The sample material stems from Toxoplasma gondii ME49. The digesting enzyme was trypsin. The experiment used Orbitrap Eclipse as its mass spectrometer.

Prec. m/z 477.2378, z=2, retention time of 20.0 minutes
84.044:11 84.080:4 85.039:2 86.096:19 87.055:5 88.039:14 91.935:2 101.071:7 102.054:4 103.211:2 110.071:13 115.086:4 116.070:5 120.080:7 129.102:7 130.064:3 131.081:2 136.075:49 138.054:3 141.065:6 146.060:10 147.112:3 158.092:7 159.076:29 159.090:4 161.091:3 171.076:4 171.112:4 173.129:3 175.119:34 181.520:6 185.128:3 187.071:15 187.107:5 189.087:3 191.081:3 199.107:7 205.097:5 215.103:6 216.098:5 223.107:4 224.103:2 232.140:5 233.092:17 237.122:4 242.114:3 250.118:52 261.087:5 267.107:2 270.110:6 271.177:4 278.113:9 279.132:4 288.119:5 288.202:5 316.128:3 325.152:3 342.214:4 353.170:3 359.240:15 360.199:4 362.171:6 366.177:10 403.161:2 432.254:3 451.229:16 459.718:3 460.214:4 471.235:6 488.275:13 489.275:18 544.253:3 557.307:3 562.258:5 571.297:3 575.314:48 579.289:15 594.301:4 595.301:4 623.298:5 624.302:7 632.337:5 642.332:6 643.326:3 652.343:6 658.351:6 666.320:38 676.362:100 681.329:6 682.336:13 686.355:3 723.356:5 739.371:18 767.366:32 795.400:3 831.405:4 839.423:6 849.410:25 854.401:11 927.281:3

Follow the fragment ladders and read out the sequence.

In neutral form, the 2+ precursor at m/z 477.2378 has a mass of 952.461 Da.

y series, read from the C-terminus, beginning at water plus a proton (19.018):
y1 175.119: +156.101 = R
y2 288.202: +113.083 = L/I
y3 359.240: +71.038 = A
y5 575.314: +216.074 = a mass that would fit D + T, or E + S
y6 676.362: +101.048 = T
y7 839.423: +163.061 = Y
From: last y ion; to: whole peptide (MH+); difference: 114.05 = N

So far the sequence reads NYT[216.074 Da]ALR, with masses in place of the unread parts. I and L are not distinguished.

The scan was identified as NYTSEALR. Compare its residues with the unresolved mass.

SE accounts for the 216.074 gap (calc. 216.075).
The whole peptide comes to 952.461 Da, against 952.461 measured.

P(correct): 99%
Explained peaks: 175.119 y1 +R | 288.202 y2 +L | 359.240 y3 +A | 575.314 y5 +SE | 676.362 y6 +T | 839.423 y7 +Y | 278.113 b2 +NY | 158.092 y1-NH3 | 271.177 y2-NH3 | 342.214 y3-NH3 | 557.307 y5-H2O | 658.351 y6-H2O | 261.087 b2-NH3 | 87.055 a1 | 250.118 a2 | 84.044 Imm-E-H2O | 86.096 Imm-L/I | 102.054 Imm-E | 136.075 Imm-Y
Likely co-fragmented peptide: DATSQFER/2 at m/z 477.22, with 187.071 b2 | 288.119 b3 | 451.229 y3 | 579.289 y4 | 666.320 y5 | 767.366 y6